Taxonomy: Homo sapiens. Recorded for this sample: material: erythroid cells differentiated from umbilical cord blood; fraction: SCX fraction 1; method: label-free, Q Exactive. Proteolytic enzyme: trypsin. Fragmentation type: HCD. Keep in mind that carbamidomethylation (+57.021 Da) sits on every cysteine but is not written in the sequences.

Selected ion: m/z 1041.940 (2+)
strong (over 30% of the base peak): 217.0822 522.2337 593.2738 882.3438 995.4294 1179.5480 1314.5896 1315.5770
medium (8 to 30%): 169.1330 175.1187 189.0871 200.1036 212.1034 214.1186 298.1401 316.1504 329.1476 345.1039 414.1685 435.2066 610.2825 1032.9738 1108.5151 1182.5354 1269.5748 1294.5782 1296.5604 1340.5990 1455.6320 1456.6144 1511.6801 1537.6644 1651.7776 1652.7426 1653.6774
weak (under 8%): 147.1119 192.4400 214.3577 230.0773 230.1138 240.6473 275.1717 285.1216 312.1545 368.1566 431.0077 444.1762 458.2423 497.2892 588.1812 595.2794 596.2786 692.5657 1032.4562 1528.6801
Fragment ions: 147.11 y1 | 275.17 y2 | 435.21 y3 | 522.23 y4 | 593.27 y5 | 882.34 y7 | 995.43 y8 | 1108.52 y9 | 1179.55 y10 | 1294.58 y11 | 1537.66 y13 | 217.08 b2 | 316.15 b3 | 298.14 b3-H2O | 1182.54 b11-H2O | 189.09 a2 | 214.12 internal VN | 230.08 internal ND | 329.15 internal VND | 345.10 internal NDD | 444.18 internal VNDD | 458.24 internal AILC
Call: SEVNDDQDAILCEASCQK via the M+1 peak
Match confidence: 80%
Runners-up: SEVN(+0.98)DDQDAILCEASCQK, probability 5%
From protein: Pygopus homolog 2 (PYGO2, Q9BRQ0)
Taxon: Homo sapiens